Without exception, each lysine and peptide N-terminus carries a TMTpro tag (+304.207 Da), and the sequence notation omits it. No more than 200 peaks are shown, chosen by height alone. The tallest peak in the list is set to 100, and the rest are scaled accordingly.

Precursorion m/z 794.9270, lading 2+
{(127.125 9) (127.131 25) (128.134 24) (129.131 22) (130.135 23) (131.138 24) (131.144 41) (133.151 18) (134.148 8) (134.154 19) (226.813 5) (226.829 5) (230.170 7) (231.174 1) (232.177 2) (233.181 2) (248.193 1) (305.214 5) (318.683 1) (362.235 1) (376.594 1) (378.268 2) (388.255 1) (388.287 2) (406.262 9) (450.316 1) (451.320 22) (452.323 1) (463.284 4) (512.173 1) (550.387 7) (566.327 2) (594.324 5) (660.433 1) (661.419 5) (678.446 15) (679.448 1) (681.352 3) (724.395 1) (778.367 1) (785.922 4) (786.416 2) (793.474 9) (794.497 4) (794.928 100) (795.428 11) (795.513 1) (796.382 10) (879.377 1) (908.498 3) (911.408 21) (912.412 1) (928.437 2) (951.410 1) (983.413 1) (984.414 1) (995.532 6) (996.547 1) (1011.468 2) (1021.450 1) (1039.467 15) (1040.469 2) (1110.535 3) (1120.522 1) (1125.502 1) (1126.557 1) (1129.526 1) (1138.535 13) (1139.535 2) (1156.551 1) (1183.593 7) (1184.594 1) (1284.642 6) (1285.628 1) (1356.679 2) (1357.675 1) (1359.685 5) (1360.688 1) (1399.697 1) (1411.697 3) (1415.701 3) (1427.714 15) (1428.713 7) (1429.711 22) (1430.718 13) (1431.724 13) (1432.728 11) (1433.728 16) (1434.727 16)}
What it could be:
- TGMSDDQVK - 0.99
Explained intensity: 71% | Species: Bdellovibrio bacteriovorus | Precursor neutral mass: 1587.839 Da
Matched peaks: reporter at 127.125, reporter at 127.131, reporter at 128.134, reporter at 129.131, reporter at 130.135, reporter at 131.138, reporter at 131.144, reporter at 133.151, reporter at 134.148, reporter at 134.154, intact tag at 305.214, a1 at 378.268, b1 at 406.262, y1 at 451.320, y1 M+1 at 452.323, b2 at 463.284, y2 at 550.387, a3 at 566.327, b3 at 594.324, y3-18 at 660.433, y3-17 at 661.419, y3 at 678.446, y3 M+1 at 679.448, b4 at 681.352, b5-18 at 778.367, p-18^2+ at 785.922, p^2+ at 794.928, p^2+ M+1 at 795.428, y5 at 908.498, b6 at 911.408, b6 M+1 at 912.412, y6 at 995.532, a7 at 1011.468, b7-18 at 1021.450, b7 at 1039.467, b7 M+1 at 1040.469, a8 at 1110.535, b8-18 at 1120.522, b8 at 1138.535, b8 M+1 at 1139.535, y8 at 1183.593, y8 M+1 at 1184.594

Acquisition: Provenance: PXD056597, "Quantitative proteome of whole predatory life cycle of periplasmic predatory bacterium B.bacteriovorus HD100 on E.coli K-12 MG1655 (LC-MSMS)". The sample derives from Bdellovibrio bacteriovorus HD100. Protease used: trypsin. The experiment used Orbitrap Fusion Lumos as its mass spectrometer.